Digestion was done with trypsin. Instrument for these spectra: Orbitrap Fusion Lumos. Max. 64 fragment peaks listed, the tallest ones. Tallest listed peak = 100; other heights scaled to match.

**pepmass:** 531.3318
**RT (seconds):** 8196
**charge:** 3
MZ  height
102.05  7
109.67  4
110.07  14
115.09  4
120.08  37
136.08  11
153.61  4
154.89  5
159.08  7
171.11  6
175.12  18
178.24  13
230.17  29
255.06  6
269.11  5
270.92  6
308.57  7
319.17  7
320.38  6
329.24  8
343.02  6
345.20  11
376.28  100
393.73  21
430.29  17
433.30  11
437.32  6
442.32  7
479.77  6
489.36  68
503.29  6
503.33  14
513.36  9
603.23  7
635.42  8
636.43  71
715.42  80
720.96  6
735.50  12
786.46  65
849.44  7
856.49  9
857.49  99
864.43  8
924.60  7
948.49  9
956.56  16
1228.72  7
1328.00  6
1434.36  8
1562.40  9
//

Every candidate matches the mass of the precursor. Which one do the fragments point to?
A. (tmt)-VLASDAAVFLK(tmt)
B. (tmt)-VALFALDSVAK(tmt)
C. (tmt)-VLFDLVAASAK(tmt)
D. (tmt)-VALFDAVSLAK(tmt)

A = (tmt)-VLASDAAVFLK(tmt). Count of matched b and y ions: 11 for A, 3 for B, 3 for C and 3 for D.

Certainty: almost certain
Fragment annotation: Imm-F 120.08 | internal AS 159.08 | internal AV 171.11 | tag ion 230.17 | b1+ 329.24 | y1+ 376.28 | b2+ 442.32 | y2+ 489.36 | b3+ 513.36 | y3+ 636.43 | b5+ 715.42 | y4+ 735.50 | b6+ 786.46 | b7+ 857.49 | b8+ 956.56